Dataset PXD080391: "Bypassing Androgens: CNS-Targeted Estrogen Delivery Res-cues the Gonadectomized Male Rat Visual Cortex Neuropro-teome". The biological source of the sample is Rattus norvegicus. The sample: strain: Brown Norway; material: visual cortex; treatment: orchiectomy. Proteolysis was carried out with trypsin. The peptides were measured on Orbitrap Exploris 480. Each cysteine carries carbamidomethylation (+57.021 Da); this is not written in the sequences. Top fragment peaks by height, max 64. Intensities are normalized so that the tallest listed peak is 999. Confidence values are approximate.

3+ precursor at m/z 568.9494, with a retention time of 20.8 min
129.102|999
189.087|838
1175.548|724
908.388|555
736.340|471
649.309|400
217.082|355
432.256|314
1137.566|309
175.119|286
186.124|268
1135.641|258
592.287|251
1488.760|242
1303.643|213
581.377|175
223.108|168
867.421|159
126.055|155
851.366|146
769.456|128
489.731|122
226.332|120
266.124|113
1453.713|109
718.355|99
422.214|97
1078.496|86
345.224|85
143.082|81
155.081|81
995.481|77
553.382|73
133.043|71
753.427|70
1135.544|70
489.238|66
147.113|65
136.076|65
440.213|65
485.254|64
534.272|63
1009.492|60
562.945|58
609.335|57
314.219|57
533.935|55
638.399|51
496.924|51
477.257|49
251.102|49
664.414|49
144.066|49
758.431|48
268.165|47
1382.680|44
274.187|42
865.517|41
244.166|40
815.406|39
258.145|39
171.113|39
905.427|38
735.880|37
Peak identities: 175.119 y1, 274.187 y2, 345.224 y3, 432.256 y4, 592.287 y5, 649.309 y6, 736.340 y7, 851.366 y8, 908.388 y9, 1078.496 y11, 1175.548 y12, 1303.643 y13, 1488.760 y15, 496.924 y15^3, 217.082 b2, 485.254 b10^2, 735.880 y15-H2O^2, 609.335 b6-H2O, 189.087 a2, 562.945 prec-H2O^3, 155.081 internal PG, 171.113 internal GI, 186.124 internal GK, 258.145 internal SAV, 268.165 internal PGI, 314.219 internal GKK, 440.213 internal PGIGD, 133.043 imm. C(cam)
Suggested sequence: SEGKKPGIGDSGCSAVR
Estimated probability: 0.99
Calculated mass: 1703.8261 Da; Share of listed intensity explained: 58%; Bonds covered: 13 of 16; From protein: Immunity-related GTPase Q (Irgq, A0ABK0M2S5); Observed mass: 1703.826 Da